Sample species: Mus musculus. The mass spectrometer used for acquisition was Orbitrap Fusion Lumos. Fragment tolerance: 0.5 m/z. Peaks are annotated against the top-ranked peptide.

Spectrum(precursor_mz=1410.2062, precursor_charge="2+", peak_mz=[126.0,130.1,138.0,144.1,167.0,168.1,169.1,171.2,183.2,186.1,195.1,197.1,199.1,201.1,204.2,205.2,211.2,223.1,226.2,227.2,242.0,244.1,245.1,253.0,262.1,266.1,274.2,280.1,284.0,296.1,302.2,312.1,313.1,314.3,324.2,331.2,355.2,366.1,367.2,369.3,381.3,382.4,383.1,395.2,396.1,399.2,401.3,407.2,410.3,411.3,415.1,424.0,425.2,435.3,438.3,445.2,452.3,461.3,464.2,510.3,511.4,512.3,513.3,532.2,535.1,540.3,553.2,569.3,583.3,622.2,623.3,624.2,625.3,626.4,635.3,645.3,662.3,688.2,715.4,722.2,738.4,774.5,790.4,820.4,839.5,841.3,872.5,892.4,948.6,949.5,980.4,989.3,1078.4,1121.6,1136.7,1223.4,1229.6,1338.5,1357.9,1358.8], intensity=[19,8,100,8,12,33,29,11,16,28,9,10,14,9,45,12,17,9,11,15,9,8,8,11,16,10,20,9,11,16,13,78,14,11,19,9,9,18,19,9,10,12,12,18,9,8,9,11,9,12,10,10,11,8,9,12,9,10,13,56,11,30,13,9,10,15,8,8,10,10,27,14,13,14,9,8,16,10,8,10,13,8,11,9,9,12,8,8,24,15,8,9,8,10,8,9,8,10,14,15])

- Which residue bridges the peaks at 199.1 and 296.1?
  A residue mass of 97.1, that of proline (P), matches the observed gap of 97.0.

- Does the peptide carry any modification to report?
  Affirmative: ammonia loss on the N-terminus.

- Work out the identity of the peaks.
  262.1 (y2 +DK), 425.2 (y3 +Y), 512.3 (y4 +S), 625.3 (y5 +I), 948.6 (y8 +PLL), 1357.9 (y12), 199.1 (b2 +[Ammonia-loss]-QS), 296.1 (b3 +P), 395.2 (b4 +V), 510.3 (b5 +D), 623.3 (b6 +I), 839.5 (b8 +DT), 130.1 (y1-NH3), 244.1 (y2-H2O), 245.1 (y2-NH3), 407.2 (y3-H2O), 892.4 (b9-H2O), 171.2 (a2), 367.2 (a4), 738.4 (y6 or b7), 511.4 (b5 isotope), 513.3 (y4 isotope), 624.2 (b6 isotope), 949.5 (y8 isotope), 1358.8 (y12 isotope)

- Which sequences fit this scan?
  [Ammonia-loss]-QSPVDIDTATAQHDPALQPLLISYDK
Est. probability: 99%

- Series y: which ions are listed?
  y2, y3, y4, y5, y8 and y12.

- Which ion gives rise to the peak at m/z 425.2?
  m/z 425.2 is labelled y3, which refers to the last 3 residues (YDK), charge 1+.

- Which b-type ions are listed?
  b2, b3, b4, b5, b6 and b8.